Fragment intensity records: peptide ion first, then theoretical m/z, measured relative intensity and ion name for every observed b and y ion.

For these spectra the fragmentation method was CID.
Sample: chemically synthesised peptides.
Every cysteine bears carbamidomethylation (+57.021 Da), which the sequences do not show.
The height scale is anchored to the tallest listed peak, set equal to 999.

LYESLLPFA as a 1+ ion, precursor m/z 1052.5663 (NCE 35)
  334.176 [60] (y3)
  406.197 [30] (b3)
  447.260 [140] (y4)
  493.229 [30] (b4)
  560.344 [40] (y5)
  606.313 [160] (b5)
  719.397 [999] (b6)
  816.450 [40] (b7)
  963.519 [100] (b8)

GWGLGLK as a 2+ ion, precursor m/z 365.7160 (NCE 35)
  147.113 [20] (y1)
  244.108 [539] (b2)
  301.130 [30] (b3)
  317.218 [60] (y3)
  337.205 [50] (y6++)
  414.214 [20] (b4)
  430.302 [40] (y4)
  487.324 [999] (y5)
  584.319 [20] (b6)

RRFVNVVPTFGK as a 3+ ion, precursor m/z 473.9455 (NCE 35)
  147.113 [80] (y1)
  157.108 [30] (b2++)
  204.134 [240] (y2)
  226.629 [10] (y4++)
  275.155 [30] (y5++)
  280.177 [20] (b4++)
  313.210 [20] (b2)
  324.689 [10] (y6++)
  337.198 [80] (b5++)
  351.203 [180] (y3)
  374.224 [10] (y7++)
  386.732 [170] (b6++)
  431.245 [50] (y8++)
  436.267 [330] (b7++)
  452.250 [100] (y4)
  460.278 [90] (b3)
  484.793 [50] (b8++)
  535.317 [490] (b9++)
  549.303 [350] (y5)
  554.313 [70] (y10++)
  559.346 [50] (b4)
  608.851 [909] (b10++)
  632.364 [20] (y11++)
  637.362 [999] (b11++)
  648.372 [70] (y6)
  673.389 [10] (b5)
  747.440 [40] (y7)
  772.458 [20] (b6)
  871.526 [40] (b7)

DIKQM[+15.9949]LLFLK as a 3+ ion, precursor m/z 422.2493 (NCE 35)
  229.118 [60] (b2)
  316.657 [30] (b5++)
  373.199 [40] (b6++)
  407.265 [100] (y3)
  518.815 [999] (y8++)
  520.349 [100] (y4)
  632.307 [20] (b5)
  633.433 [30] (y5)
  745.391 [20] (b6)

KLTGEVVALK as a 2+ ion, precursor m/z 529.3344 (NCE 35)
  242.186 [110] (b2)
  260.197 [60] (y2)
  331.234 [100] (y3)
  343.234 [30] (b3)
  400.255 [20] (b4)
  430.302 [50] (y4)
  456.282 [30] (b9++)
  628.366 [40] (b6)
  658.413 [30] (y6)
  715.435 [210] (y7)
  727.435 [90] (b7)
  798.472 [180] (b8)
  816.483 [999] (y8)
  911.556 [270] (b9)
  929.567 [619] (y9)

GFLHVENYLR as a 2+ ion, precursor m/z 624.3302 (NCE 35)
  205.097 [20] (b2)
  288.203 [20] (y2)
  318.181 [20] (b3)
  451.266 [40] (y3)
  455.240 [200] (b4)
  465.743 [999] (y7++)
  522.285 [430] (y8++)
  554.309 [340] (b5)
  565.309 [170] (y4)
  595.819 [40] (y9++)
  683.351 [80] (b6)
  694.352 [719] (y5)
  793.420 [789] (y6)
  797.394 [30] (b7)
  930.479 [380] (y7)
  960.457 [40] (b8)
  1043.563 [50] (y8)
  1073.542 [70] (b9)